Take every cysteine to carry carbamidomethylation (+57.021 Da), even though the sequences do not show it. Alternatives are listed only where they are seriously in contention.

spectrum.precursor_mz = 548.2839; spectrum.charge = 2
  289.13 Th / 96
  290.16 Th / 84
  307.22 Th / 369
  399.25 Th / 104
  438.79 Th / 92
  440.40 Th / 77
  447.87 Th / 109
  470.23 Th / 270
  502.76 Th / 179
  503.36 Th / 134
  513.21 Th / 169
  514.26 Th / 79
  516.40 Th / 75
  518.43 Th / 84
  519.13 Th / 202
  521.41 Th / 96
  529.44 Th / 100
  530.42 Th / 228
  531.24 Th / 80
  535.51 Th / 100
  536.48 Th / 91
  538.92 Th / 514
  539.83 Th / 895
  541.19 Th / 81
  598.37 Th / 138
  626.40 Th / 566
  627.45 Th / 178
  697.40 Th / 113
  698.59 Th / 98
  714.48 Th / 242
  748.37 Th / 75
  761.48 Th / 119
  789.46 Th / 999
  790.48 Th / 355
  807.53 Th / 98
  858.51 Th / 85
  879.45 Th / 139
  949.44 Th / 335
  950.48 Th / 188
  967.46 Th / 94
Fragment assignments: 307.22 y2+ +CK, 470.23 y3+ +Y, 697.40 y5+ +NI, 399.25 b3+ +RLE, 513.21 b4+ +N, 626.40 b5+ +I, 789.46 b6+ +Y, 949.44 b7+ +C, 289.13 y2-H2O+, 598.37 a5+, 761.48 a6+, 538.92 prec-H2O++, 514.26 b4+ 13C, 627.45 b5+ 13C, 790.48 b6+ 13C, 950.48 b7+ 13C
Likeliest peptide: RLENIYCK (prob. 99%)
Modifications: only the fixed ones | Theoretical neutral mass: 1094.5543 Da | Bond coverage: 5 of 7 | Neutral mass: 1094.553 Da

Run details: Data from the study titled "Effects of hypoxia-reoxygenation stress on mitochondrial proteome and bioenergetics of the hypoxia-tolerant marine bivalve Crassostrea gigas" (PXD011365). Species: Magallana gigas. Experimental condition: material: gill mitochondria; extract: phosphoprotein-enriched mitochondrial proteins. The sample was digested using trypsin. MS2 resolution: low (0.5 m/z tolerance).